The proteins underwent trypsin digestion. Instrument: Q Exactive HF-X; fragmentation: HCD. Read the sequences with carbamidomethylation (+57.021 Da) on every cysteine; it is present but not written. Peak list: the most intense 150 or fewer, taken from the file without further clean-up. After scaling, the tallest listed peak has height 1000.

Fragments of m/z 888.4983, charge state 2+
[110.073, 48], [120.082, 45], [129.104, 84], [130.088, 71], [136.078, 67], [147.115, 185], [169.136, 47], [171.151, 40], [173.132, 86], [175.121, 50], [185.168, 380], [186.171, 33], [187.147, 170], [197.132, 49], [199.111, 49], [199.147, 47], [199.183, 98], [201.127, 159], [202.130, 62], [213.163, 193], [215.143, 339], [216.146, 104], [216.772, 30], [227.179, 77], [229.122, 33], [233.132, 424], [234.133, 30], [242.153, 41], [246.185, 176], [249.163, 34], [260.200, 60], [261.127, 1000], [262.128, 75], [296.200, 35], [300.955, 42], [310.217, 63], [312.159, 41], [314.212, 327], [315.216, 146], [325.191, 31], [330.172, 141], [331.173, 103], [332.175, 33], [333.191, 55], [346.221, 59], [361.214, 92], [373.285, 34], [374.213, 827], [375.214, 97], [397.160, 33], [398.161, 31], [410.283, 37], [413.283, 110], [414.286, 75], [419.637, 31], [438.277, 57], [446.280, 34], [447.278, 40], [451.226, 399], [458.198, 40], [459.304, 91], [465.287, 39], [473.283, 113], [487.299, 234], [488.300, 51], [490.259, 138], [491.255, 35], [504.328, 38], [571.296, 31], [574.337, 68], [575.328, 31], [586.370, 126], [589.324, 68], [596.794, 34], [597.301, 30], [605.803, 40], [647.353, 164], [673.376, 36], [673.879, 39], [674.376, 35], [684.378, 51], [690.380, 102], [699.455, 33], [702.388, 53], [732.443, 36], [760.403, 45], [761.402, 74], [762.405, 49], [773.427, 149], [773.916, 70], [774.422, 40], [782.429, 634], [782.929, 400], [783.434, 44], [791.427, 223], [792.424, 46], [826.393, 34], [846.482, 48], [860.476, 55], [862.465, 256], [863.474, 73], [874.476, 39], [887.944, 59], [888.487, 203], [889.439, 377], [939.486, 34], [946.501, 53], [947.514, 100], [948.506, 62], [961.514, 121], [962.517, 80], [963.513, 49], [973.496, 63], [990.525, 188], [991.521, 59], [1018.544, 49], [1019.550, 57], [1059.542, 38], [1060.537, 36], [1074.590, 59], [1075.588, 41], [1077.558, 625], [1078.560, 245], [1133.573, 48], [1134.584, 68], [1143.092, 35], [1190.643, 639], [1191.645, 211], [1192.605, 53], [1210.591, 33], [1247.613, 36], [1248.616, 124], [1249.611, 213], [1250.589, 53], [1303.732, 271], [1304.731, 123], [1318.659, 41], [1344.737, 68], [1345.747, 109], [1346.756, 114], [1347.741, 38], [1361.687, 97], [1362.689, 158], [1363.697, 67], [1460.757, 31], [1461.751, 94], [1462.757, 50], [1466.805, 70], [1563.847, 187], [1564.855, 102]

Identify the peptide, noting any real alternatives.
- VIPYILSQATTVEDVK [90%]

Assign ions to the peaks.
129.104	y1-H2O
130.088	y1-NH3
136.078	imm(Y)
147.115	y1
185.168	a2
186.171	a2 M+1
213.163	b2
246.185	y2
310.217	b3
312.159	internal TVE-H2O
330.172	internal TVE
361.214	y3
374.213	internal IPY
375.214	internal IPY M+1
473.283	b4
487.299	internal IPYI
488.300	internal IPYI M+1
490.259	y4
586.370	b5
589.324	y5
690.380	y6
699.455	b6
773.427	y14-H2O²⁺
773.916	y14-NH3²⁺
774.422	y14-NH3²⁺ M+1
782.429	y14²⁺
782.929	y14²⁺ M+1
783.434	y14²⁺ M+2
791.427	y7
792.424	y7 M+1
862.465	y8
863.474	y8 M+1
973.496	y9-NH3
990.525	y9
991.521	y9 M+1
1059.542	y10-H2O
1060.537	y10-H2O M+1
1077.558	y10
1078.560	y10 M+1
1190.643	y11
1191.645	y11 M+1
1303.732	y12
1304.731	y12 M+1
1466.805	y13
1563.847	y14
1564.855	y14 M+1
Looks chimeric with: TLVVIDDASVNAEISAR, 2+, precursor 886.98. Ions: y1 175.121, b2 215.143, b3 314.212, y3 333.191, b4 413.283, y4 446.280, y7 760.403, y12 1247.613